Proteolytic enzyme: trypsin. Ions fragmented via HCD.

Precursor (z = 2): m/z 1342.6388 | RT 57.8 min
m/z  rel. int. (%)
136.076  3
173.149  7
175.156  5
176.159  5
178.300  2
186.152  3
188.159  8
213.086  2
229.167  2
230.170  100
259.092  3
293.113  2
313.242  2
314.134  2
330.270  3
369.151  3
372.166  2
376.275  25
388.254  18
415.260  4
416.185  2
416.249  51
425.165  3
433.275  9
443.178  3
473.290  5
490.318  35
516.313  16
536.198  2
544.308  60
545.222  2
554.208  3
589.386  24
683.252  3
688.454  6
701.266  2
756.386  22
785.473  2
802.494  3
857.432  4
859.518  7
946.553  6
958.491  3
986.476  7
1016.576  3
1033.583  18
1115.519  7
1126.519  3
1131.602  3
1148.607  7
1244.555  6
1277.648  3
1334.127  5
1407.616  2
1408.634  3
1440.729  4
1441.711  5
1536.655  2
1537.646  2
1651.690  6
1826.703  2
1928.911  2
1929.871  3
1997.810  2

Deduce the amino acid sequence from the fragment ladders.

For the precursor at m/z 1342.6388 in charge state 2+, the neutral mass is 2683.263 Da.

y ladder as read from the C-terminus, with water plus a proton (19.018) as the base:
y1 376.275: +357.257 = K(+229.16)
y2 490.318: +114.043 = N
y3 589.386: +99.068 = V
y4 688.454: +99.068 = V
y5 802.494: +114.040 = N
y6 859.518: +57.024 = G
y7 946.553: +87.035 = S
y8 1033.583: +87.030 = S
y9 1148.607: +115.024 = D
y10 1277.648: +129.041 = E
y11 1440.729: +163.081 = Y
Difference between MH+ and the last y ion: 1243.54 = an unresolved gap

b ladder from the N-terminus, baseline proton = 1.007:
b1 416.249: +415.242 = W with the terminal +229.16
b2 544.308: +128.059 = Q
b4 756.386: +212.078 = a mass that would fit D + P
b5 857.432: +101.046 = T
b6 986.476: +129.044 = E
b7 1115.519: +129.043 = E
b8 1244.555: +129.036 = E
b9 1407.616: +163.061 = Y
b10 1536.655: +129.039 = E
b11 1651.690: +115.035 = D

What the steps support is [+229.1629]-WQ[212.078 Da]TEEEYEDSSGNVVNK[+229.1629]; they leave the rest open.

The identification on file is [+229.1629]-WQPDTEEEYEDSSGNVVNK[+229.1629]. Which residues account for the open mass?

Gap 212.078 -> PD (212.080)
Its calculated mass is 2683.266 Da, and the precursor gives 2683.263.

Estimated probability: 99%
Annotation: Y immonium 136.076, internal PD 213.086, whole tag 230.170, internal EE 259.092, internal EY 293.113, internal PDT 314.134, y(1) 376.275, a(1) 388.254, b(1) 416.249, internal PDTE 443.178, y(2)-NH3 473.290, y(2) 490.318, a(2) 516.313, b(2) 544.308, y(3) 589.386, y(4) 688.454, b(4) 756.386, y(5)-NH3 785.473, y(5) 802.494, b(5) 857.432, y(6) 859.518, y(7) 946.553, b(6) 986.476, y(8) 1033.583, b(7) 1115.519, y(9) 1148.607, b(8) 1244.555, y(10) 1277.648, precursor-NH3++ 1334.127, b(9) 1407.616, y(11) 1440.729, b(10) 1536.655, b(10) isotope 1537.646, b(11) 1651.690